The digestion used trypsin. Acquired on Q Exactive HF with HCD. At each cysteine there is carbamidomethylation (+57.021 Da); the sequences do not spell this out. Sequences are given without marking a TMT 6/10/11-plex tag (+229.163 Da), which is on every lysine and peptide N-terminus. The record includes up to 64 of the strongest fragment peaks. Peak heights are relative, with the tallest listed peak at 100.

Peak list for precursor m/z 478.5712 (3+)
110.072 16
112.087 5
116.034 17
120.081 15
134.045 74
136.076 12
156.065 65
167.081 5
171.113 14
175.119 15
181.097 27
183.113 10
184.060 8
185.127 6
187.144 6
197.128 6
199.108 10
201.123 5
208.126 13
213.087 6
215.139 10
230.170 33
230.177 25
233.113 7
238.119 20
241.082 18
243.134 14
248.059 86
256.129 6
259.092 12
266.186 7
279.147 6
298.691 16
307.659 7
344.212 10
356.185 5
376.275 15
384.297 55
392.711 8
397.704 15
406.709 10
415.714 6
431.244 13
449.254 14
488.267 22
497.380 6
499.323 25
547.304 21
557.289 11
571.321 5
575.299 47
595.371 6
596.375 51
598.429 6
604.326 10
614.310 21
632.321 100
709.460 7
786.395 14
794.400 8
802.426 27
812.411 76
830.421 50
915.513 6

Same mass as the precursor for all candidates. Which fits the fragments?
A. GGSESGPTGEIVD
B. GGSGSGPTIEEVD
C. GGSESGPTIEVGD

(B)
Matched b and y ions by option: 4 for A, 8 for B and 3 for C.

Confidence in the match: confident, 99%
Annotation:
- y1-H2O+, 116.034
- y1+, 134.045
- tag ion, 230.170
- y2+, 233.113
- int(GPT-H2O), 238.119
- int(GPT), 256.129
- b2+, 344.212
- b3+, 431.244
- b4+, 488.267
- a5+, 547.304
- b5-H2O+, 557.289
- b5+, 575.299
- a6+, 604.326
- b6-H2O+, 614.310
- b6+, 632.321
- a8+, 802.426
- b8-H2O+, 812.411
- b8+, 830.421